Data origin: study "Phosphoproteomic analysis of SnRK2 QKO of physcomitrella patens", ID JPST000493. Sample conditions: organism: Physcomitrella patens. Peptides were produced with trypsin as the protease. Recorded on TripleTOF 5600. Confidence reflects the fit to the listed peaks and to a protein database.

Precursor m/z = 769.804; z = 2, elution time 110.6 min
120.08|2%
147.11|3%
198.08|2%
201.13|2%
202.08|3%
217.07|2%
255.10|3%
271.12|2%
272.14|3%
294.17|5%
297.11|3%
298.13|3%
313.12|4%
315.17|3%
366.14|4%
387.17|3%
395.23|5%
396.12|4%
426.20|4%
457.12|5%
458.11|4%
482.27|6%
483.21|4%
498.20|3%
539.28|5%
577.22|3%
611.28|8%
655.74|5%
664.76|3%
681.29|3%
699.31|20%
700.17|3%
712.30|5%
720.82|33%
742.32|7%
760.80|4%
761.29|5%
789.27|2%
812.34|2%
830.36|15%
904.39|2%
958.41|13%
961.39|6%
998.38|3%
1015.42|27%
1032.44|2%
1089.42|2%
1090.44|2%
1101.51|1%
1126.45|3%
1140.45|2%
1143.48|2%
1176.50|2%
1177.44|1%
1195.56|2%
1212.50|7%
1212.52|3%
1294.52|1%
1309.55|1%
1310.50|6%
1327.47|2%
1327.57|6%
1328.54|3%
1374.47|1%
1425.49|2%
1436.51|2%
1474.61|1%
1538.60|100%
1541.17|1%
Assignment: IDS[+79.9663]QGQMC[+57.0215]GSTFK
Certainty: 0.99
Modified residues: phosphorylation on S3 and carbamidomethylation on C8; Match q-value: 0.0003; Precursor neutral mass: 1537.593 Da
Interpreted peaks:
1538.60 → precursor
720.82 → precursor-H3PO4^2
1015.42 → y9
699.31 → y6
830.36 → y7
958.41 → y8
611.28 → b6-H3PO4
742.32 → b7-H3PO4
1310.50 → y11
482.27 → y4
539.28 → y5
395.23 → y3
761.29 → precursor-NH3^2
655.74 → y11^2
396.12 → b3
426.20 → b4-H3PO4
483.21 → b5-H3PO4
760.80 → precursor-H2O^2
1126.45 → y10-NH3
1212.52 → y11-H3PO4
147.11 → y1
681.29 → y6-H2O
812.34 → y7-H2O
120.08 → immonium F
201.13 → a2
1143.48 → y10
1294.52 → b12-H3PO4
1374.47 → b12-H2O